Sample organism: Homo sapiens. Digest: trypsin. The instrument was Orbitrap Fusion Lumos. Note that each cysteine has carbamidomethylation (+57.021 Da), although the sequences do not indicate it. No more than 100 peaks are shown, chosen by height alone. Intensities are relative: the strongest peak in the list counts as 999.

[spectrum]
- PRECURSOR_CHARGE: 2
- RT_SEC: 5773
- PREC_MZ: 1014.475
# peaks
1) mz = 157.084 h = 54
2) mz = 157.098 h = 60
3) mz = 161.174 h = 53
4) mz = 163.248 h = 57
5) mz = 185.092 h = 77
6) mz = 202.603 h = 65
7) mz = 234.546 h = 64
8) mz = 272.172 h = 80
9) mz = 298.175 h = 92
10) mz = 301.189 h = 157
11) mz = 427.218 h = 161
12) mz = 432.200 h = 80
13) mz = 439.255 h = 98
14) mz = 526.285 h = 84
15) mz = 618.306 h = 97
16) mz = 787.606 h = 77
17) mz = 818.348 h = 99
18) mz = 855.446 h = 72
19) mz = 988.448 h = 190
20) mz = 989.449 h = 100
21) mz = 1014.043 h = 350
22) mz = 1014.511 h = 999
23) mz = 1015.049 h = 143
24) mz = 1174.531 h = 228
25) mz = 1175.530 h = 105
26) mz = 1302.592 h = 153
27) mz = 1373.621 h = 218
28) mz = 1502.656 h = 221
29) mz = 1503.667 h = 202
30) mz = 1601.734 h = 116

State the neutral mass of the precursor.
Taking the proton mass 1.00728 off the m/z and then multiplying by 2 gives 2026.935 Da.

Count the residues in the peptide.
Length: 18 residues.

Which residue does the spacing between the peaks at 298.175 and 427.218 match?
The interval measures 129.043 and matches glutamate (E), residue mass 129.043.

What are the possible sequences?
* SPLEVEAQWAVEEGACPR - confident

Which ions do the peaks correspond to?
157.098 (a2) | 185.092 (b2) | 272.172 (y2) | 298.175 (b3) | 427.218 (b4) | 432.200 (y3) | 439.255 (internal PLEV) | 526.285 (b5) | 818.348 (y7) | 988.448 (y9) | 989.449 (y9+i) | 1174.531 (y10) | 1175.530 (y10+i) | 1302.592 (y11) | 1373.621 (y12) | 1502.656 (y13) | 1503.667 (y13+i) | 1601.734 (y14)

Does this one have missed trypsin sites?
None present.